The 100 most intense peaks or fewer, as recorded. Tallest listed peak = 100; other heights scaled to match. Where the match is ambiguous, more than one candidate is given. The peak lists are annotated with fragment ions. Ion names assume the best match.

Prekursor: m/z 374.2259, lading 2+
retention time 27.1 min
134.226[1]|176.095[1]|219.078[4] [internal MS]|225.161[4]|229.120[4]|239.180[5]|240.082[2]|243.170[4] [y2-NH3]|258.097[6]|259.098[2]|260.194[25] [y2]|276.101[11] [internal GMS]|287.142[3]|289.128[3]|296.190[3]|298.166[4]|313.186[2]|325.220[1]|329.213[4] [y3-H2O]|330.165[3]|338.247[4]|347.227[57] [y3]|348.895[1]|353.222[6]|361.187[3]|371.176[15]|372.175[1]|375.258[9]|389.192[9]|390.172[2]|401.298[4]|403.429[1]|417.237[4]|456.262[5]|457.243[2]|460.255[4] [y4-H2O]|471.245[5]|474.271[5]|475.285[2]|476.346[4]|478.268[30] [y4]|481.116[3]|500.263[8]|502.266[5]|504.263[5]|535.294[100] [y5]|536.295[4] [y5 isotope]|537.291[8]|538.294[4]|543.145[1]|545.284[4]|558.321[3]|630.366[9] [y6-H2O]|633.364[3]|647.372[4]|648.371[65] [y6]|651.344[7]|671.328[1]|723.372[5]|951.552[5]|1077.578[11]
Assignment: VIGMSLK, very high, 99%
Elemental formula: C33H62N8O9S
Backbone bonds with an ion: 5 of 6
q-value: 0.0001
Residues the ladder does not order: L6-K7

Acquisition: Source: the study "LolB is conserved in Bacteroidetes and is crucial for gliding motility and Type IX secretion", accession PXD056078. The sample was taken from Flavobacterium johnsoniae. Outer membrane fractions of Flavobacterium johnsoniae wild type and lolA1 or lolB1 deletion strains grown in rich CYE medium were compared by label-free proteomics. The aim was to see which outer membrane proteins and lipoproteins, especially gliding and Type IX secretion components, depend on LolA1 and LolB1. For digestion, trypsin was used. Note that the instrument was timsTOF Pro.